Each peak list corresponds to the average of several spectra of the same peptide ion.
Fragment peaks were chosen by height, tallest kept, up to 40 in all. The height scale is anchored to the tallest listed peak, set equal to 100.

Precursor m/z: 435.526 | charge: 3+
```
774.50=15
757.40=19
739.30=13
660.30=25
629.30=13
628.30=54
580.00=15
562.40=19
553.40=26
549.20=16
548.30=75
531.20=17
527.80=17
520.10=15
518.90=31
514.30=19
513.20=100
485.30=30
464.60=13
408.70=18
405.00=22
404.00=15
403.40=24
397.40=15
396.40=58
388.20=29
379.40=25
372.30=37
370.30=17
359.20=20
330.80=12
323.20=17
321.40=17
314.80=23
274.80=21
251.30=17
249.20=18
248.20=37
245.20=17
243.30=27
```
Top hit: YSYVDENGETK
Certainty: 99%
Close rivals: none
Elemental formula: C56H81N13O23
Source protein: DNA-binding protein H-NS (hns, P0ACF8)
Protein positions: 97-107
Labelled peaks:
```
774.50=15 unknown
757.40=19 b(6)
739.30=13 b(6)-H2O
660.30=25 y(6)-NH3
629.30=13 b(5) isotope
628.30=54 b(5)
580.00=15 b(10)++
562.40=19 unknown
553.40=26 unknown
549.20=16 y(5) isotope
548.30=75 y(5)
531.20=17 unknown
527.80=17 y(9)++
520.10=15 unknown
518.90=31 y(9)-H2O++
514.30=19 b(4) isotope
513.20=100 b(4)
485.30=30 a(4)
464.60=13 unknown
408.70=18 unknown
405.00=22 unknown
404.00=15 unknown
403.40=24 unknown
397.40=15 unknown
396.40=58 unknown
388.20=29 unknown
379.40=25 b(6)++
372.30=37 unknown
370.30=17 b(6)-H2O++
359.20=20 y(3)-H2O
330.80=12 unknown
323.20=17 unknown
321.40=17 unknown
314.80=23 b(5)++
274.80=21 y(5)++
251.30=17 unknown
249.20=18 unknown
248.20=37 y(2)
245.20=17 unknown
243.30=27 unknown
```

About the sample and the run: Derived from Escherichia coli. The peptide ions were fragmented by CID. Fragment masses are of low resolution, good to about 0.5 m/z.